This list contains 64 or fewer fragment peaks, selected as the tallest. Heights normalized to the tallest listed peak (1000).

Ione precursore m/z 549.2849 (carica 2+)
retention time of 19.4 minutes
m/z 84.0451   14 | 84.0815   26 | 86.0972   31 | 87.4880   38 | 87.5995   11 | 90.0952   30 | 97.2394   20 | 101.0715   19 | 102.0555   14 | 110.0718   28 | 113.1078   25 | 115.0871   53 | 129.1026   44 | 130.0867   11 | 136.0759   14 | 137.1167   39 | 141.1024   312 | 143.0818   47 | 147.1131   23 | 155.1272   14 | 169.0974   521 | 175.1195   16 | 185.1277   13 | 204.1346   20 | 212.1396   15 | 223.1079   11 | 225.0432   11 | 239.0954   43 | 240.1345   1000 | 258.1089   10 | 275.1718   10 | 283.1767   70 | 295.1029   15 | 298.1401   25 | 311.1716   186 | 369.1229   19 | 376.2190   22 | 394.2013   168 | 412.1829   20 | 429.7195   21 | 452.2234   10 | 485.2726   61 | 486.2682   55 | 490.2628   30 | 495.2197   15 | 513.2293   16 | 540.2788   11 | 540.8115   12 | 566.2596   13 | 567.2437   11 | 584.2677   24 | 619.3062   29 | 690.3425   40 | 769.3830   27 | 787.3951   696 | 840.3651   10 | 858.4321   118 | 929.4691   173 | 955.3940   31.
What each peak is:
  84.0451 E-H2O immonium
  84.0815 K-NH3 immonium
  102.0555 E immonium
  115.0871 int. AA-CO
  129.1026 y1-H2O
  130.0867 y1-NH3
  141.1024 a2
  143.0818 int. AA
  147.1131 y1
  169.0974 b2
  204.1346 y2
  212.1396 a3
  240.1345 b3
  275.1718 y3
  283.1767 a4
  298.1401 int. PAE
  311.1716 b4
  376.2190 y4
  394.2013 y8 2+
  412.1829 int. PAEN
  429.7195 y9 2+
  490.2628 y5
  513.2293 int. PAENT
  540.2788 parent-H2O 2+
  584.2677 int. PAENTA
  619.3062 y6
  690.3425 y7
  769.3830 y8-H2O
  787.3951 y8
  858.4321 y9
  929.4691 y10
Candidates, best first: {"[Delta:H(2)C(2)]-AAAAPAENTAGK": "85%"}
Modified residues: an acetaldehyde adduct on the N-terminus
Calculated mass: 1096.5513 Da
Precursor mass error: +3.6 ppm
Intensity explained: 86%
Bonds covered: 10 of 11
Observed mass: 1096.555 Da

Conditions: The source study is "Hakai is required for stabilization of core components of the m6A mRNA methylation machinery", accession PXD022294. In terms of species, the sample is from Drosophila melanogaster. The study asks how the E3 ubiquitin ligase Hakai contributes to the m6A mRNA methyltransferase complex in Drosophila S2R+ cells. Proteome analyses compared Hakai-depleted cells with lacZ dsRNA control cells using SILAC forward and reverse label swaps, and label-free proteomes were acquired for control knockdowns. Sample conditions: strain: S2R+; material: cells; silac mix: Hakai knockdown (heavy) vs lacZ control knockdown (light), forward. Proteolytic enzyme: trypsin. Spectra from Q Exactive Plus, fragmentation method HCD.